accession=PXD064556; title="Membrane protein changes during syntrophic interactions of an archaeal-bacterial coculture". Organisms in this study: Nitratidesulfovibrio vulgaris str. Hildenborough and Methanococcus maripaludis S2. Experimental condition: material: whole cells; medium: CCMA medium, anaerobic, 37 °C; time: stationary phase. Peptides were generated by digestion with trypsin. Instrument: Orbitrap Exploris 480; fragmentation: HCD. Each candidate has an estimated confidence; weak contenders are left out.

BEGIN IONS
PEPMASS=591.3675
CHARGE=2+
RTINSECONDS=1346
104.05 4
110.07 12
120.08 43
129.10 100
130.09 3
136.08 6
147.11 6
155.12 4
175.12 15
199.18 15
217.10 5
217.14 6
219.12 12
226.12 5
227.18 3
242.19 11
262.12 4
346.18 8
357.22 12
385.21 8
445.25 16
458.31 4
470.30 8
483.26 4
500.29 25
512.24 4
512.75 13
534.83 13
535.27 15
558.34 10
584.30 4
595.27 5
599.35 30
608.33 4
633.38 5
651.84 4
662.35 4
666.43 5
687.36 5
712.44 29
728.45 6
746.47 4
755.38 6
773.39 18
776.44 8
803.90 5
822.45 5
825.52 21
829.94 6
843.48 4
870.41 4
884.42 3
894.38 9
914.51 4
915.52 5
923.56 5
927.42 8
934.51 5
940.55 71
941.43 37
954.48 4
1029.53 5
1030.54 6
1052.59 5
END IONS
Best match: LKDLIVPVER
Confidence: strong
Lower-ranked matches: LKDIIVPVER (very weak)
The sequence fits with Ile and with Leu.
PTMs: none
Formula: C54H96N14O15
Calculated monoisotopic mass: 1180.7180 Da
Explained intensity: 32%
Bonds covered: 7 of 9
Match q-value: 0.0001
Protein: 4Fe-4S ferredoxin-type domain-containing protein (ehaR, Q6LX87)
Residues the ladder does not order: P7-E9
Peak annotations, taking the likeliest candidate:
y1 175.12
y4 500.29
y5 599.35
y6 712.44
y7 825.52
y8 940.55
y9++ 534.83
b2 242.19
b3 357.22
b4 470.30
y4-NH3 483.26
Likely also present: FNGEVGHDADGLIVNGR, 3+, precursor 590.63. Ions: b2 262.12, y3 346.18, y4 445.25, y5 558.34, y7 728.45, y8 843.48, y9 914.51